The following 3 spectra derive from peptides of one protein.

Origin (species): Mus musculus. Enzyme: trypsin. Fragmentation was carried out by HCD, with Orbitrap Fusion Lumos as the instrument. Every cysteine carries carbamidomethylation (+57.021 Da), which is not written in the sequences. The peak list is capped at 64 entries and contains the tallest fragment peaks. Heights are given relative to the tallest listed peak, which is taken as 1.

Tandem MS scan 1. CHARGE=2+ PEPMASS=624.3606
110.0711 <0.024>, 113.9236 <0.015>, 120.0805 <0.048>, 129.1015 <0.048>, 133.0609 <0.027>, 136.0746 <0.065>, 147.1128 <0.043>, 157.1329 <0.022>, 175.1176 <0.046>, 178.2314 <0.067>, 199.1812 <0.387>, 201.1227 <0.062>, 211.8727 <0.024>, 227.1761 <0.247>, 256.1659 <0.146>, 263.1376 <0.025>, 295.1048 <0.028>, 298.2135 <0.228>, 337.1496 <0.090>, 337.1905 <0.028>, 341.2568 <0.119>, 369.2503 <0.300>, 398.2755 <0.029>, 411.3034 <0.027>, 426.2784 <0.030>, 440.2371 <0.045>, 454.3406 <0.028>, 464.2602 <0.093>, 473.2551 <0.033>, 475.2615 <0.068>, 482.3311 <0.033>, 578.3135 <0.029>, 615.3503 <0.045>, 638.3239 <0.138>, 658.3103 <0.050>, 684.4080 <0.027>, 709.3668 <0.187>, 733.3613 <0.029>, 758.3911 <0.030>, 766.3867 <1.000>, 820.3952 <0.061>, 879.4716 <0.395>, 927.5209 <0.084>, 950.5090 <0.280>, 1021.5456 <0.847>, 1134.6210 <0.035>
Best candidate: LIAALGAYTAQR
How sure: 99%
Assignments:
110.0711 <0.024> [?], 113.9236 <0.015> [?], 120.0805 <0.048> [?], 129.1015 <0.048> [?], 133.0609 <0.027> [?], 136.0746 <0.065> [imm. Y], 147.1128 <0.043> [?], 157.1329 <0.022> [?], 175.1176 <0.046> [y(1)], 178.2314 <0.067> [?], 199.1812 <0.387> [a(2)], 201.1227 <0.062> [?], 211.8727 <0.024> [?], 227.1761 <0.247> [b(2)], 256.1659 <0.146> [int IAA], 263.1376 <0.025> [?], 295.1048 <0.028> [?], 298.2135 <0.228> [b(3)], 337.1496 <0.090> [?], 337.1905 <0.028> [?], 341.2568 <0.119> [a(4)], 369.2503 <0.300> [b(4)], 398.2755 <0.029> [?], 411.3034 <0.027> [?], 426.2784 <0.030> [?], 440.2371 <0.045> [y(8)^2+], 454.3406 <0.028> [a(5)], 464.2602 <0.093> [?], 473.2551 <0.033> [?], 475.2615 <0.068> [y(4)], 482.3311 <0.033> [b(5)], 578.3135 <0.029> [?], 615.3503 <0.045> [prec-18^2+], 638.3239 <0.138> [y(5)], 658.3103 <0.050> [?], 684.4080 <0.027> [?], 709.3668 <0.187> [y(6)], 733.3613 <0.029> [?], 758.3911 <0.030> [?], 766.3867 <1.000> [y(7)], 820.3952 <0.061> [?], 879.4716 <0.395> [y(8)], 927.5209 <0.084> [b(10)-18], 950.5090 <0.280> [y(9)], 1021.5456 <0.847> [y(10)], 1134.6210 <0.035> [y(11)]

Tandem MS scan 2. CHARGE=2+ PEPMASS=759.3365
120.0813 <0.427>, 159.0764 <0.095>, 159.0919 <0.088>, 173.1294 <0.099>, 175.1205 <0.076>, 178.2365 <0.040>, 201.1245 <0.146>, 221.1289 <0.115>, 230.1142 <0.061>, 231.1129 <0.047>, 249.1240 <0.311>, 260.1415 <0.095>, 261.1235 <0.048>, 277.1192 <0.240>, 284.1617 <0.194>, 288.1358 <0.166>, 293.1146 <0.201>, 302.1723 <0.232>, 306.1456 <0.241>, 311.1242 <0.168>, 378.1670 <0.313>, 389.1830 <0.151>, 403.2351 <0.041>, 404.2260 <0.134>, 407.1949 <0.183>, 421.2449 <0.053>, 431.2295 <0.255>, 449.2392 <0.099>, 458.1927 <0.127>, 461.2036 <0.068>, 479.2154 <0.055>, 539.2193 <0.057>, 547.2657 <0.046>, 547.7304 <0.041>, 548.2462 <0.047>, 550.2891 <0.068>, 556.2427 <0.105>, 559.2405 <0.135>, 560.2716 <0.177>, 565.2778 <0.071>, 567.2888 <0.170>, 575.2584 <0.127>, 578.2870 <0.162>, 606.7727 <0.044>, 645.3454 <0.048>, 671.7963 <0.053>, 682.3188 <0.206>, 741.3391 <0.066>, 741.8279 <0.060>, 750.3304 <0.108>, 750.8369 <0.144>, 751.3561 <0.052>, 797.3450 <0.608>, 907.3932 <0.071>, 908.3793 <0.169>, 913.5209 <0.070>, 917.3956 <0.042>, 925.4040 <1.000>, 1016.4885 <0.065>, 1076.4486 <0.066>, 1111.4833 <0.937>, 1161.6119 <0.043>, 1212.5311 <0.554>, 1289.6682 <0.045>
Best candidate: TGFTWQDDYTQR
How sure: 99%
Assignments:
120.0813 <0.427> [imm. F], 159.0764 <0.095> [b(2)], 159.0919 <0.088> [imm. W], 173.1294 <0.099> [?], 175.1205 <0.076> [y(1)], 178.2365 <0.040> [?], 201.1245 <0.146> [?], 221.1289 <0.115> [int FT-28], 230.1142 <0.061> [int TQ], 231.1129 <0.047> [int FT-18], 249.1240 <0.311> [int FT], 260.1415 <0.095> [?], 261.1235 <0.048> [?], 277.1192 <0.240> [?], 284.1617 <0.194> [?], 288.1358 <0.166> [b(3)-18], 293.1146 <0.201> [?], 302.1723 <0.232> [?], 306.1456 <0.241> [b(3)], 311.1242 <0.168> [?], 378.1670 <0.313> [?], 389.1830 <0.151> [b(4)-18], 403.2351 <0.041> [?], 404.2260 <0.134> [y(3)], 407.1949 <0.183> [b(4)], 421.2449 <0.053> [?], 431.2295 <0.255> [?], 449.2392 <0.099> [?], 458.1927 <0.127> [?], 461.2036 <0.068> [?], 479.2154 <0.055> [?], 539.2193 <0.057> [?], 547.2657 <0.046> [?], 547.7304 <0.041> [y(8)-17^2+], 548.2462 <0.047> [?], 550.2891 <0.068> [?], 556.2427 <0.105> [y(8)^2+], 559.2405 <0.135> [?], 560.2716 <0.177> [?], 565.2778 <0.071> [?], 567.2888 <0.170> [y(4)], 575.2584 <0.127> [b(5)-18], 578.2870 <0.162> [?], 606.7727 <0.044> [y(9)^2+], 645.3454 <0.048> [?], 671.7963 <0.053> [y(10)-17^2+], 682.3188 <0.206> [y(5)], 741.3391 <0.066> [?], 741.8279 <0.060> [?], 750.3304 <0.108> [prec-18^2+], 750.8369 <0.144> [prec-18^2+ M+1], 751.3561 <0.052> [?], 797.3450 <0.608> [y(6)], 907.3932 <0.071> [y(7)-18], 908.3793 <0.169> [y(7)-17], 913.5209 <0.070> [?], 917.3956 <0.042> [?], 925.4040 <1.000> [y(7)], 1016.4885 <0.065> [?], 1076.4486 <0.066> [?], 1111.4833 <0.937> [y(8)], 1161.6119 <0.043> [?], 1212.5311 <0.554> [y(9)], 1289.6682 <0.045> [?]

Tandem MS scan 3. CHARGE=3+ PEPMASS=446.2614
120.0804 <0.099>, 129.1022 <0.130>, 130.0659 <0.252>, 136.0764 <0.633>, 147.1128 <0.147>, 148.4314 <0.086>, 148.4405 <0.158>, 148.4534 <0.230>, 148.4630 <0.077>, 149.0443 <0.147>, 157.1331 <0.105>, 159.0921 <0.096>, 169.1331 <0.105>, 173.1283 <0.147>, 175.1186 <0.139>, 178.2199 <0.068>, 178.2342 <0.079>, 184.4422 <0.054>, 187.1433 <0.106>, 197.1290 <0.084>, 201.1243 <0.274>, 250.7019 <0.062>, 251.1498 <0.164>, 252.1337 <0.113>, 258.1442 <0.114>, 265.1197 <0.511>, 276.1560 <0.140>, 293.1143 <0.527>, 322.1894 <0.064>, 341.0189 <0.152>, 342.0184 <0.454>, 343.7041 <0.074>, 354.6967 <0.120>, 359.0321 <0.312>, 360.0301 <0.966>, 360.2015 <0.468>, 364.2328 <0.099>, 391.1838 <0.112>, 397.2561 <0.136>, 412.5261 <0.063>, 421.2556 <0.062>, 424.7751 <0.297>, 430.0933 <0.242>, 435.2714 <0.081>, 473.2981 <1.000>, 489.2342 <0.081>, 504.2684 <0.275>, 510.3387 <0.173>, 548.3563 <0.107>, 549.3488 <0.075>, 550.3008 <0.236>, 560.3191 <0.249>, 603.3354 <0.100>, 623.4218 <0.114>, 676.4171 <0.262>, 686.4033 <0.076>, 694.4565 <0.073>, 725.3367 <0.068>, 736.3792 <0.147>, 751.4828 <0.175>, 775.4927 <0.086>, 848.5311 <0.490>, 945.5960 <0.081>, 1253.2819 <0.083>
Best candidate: YEVPPGALLHLK
How sure: 99%
Assignments:
120.0804 <0.099> [?], 129.1022 <0.130> [y(1)-18], 130.0659 <0.252> [?], 136.0764 <0.633> [imm. Y], 147.1128 <0.147> [y(1)], 148.4314 <0.086> [?], 148.4405 <0.158> [?], 148.4534 <0.230> [?], 148.4630 <0.077> [?], 149.0443 <0.147> [?], 157.1331 <0.105> [?], 159.0921 <0.096> [?], 169.1331 <0.105> [?], 173.1283 <0.147> [?], 175.1186 <0.139> [?], 178.2199 <0.068> [?], 178.2342 <0.079> [?], 184.4422 <0.054> [?], 187.1433 <0.106> [?], 197.1290 <0.084> [?], 201.1243 <0.274> [?], 250.7019 <0.062> [?], 251.1498 <0.164> [?], 252.1337 <0.113> [int PPG], 258.1442 <0.114> [?], 265.1197 <0.511> [a(2)], 276.1560 <0.140> [?], 293.1143 <0.527> [b(2)], 322.1894 <0.064> [?], 341.0189 <0.152> [?], 342.0184 <0.454> [?], 343.7041 <0.074> [?], 354.6967 <0.120> [?], 359.0321 <0.312> [?], 360.0301 <0.966> [?], 360.2015 <0.468> [?], 364.2328 <0.099> [int LLH], 391.1838 <0.112> [?], 397.2561 <0.136> [y(3)], 412.5261 <0.063> [?], 421.2556 <0.062> [?], 424.7751 <0.297> [y(8)^2+], 430.0933 <0.242> [?], 435.2714 <0.081> [int ALLH], 473.2981 <1.000> [y(9)^2+], 489.2342 <0.081> [b(4)], 504.2684 <0.275> [?], 510.3387 <0.173> [y(4)], 548.3563 <0.107> [?], 549.3488 <0.075> [?], 550.3008 <0.236> [?], 560.3191 <0.249> [?], 603.3354 <0.100> [?], 623.4218 <0.114> [y(5)], 676.4171 <0.262> [?], 686.4033 <0.076> [?], 694.4565 <0.073> [y(6)], 725.3367 <0.068> [?], 736.3792 <0.147> [?], 751.4828 <0.175> [y(7)], 775.4927 <0.086> [?], 848.5311 <0.490> [y(8)], 945.5960 <0.081> [y(9)], 1253.2819 <0.083> [?]
Likely co-fragmented peptide: ALHVEWVIDEK, 3+, precursor 446.91. Ions: y(2) (276.1560) | b(3) (322.1894) | y(3) (391.1838) | b(4) (421.2556) | y(4) (504.2684) | b(5) (550.3008) | y(5) (603.3354) | b(6) (736.3792)

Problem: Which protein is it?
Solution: Receptor-type tyrosine-protein phosphatase N2 (Ptprn2, P80560).

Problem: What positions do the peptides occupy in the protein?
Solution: YEVPPGALLHLK (71-82), TGFTWQDDYTQR (91-102), LIAALGAYTAQR (238-249).

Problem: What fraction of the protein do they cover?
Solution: 4%, that is 36 of 1001 residues.